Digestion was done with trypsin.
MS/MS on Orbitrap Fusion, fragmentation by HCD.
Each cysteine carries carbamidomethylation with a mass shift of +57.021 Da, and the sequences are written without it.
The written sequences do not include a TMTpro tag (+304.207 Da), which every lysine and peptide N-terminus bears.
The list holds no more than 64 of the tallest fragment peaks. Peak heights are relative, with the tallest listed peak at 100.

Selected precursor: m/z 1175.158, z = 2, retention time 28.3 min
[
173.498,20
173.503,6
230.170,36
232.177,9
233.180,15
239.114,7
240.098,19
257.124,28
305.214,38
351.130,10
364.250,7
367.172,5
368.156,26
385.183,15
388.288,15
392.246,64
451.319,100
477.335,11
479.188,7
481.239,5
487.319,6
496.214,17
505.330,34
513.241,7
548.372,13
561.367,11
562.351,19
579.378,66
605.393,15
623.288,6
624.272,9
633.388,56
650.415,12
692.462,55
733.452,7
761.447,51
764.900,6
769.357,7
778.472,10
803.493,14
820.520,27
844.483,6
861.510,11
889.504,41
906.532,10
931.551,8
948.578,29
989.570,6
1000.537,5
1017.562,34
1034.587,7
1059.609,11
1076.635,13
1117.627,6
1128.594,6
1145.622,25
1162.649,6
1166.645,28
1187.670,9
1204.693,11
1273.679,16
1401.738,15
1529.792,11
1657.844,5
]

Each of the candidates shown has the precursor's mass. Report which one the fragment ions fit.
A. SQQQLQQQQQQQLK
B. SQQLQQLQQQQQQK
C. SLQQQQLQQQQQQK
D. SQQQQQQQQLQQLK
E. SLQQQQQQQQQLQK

SLQQQQQQQQQLQK, option E.

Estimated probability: 99%
Ions assigned:
451.319 y1
579.378 y2
392.246 b1
633.388 b3
692.462 y3
761.447 b4
889.504 b5
305.214 whole tag
505.330 b2
1017.562 b6
948.578 y5
257.124 QQ internal
1166.645 precursor-NH3(2+)
820.520 y4
1145.622 b7
562.351 y2-NH3
1273.679 b8
385.183 QQQ internal
605.393 a3
1401.738 b9
803.493 y4-NH3
1076.635 y6
477.335 a2
1204.693 y7
861.510 a5
1059.609 y6-NH3
561.367 y2-H2O
1529.792 b10
1187.670 y7-NH3
931.551 y5-NH3
364.250 a1
513.241 QQQQ internal
733.452 a4
487.319 b2-H2O
1117.627 a7
1128.594 b7-NH3
989.570 a6
1657.844 b11
1000.537 b6-NH3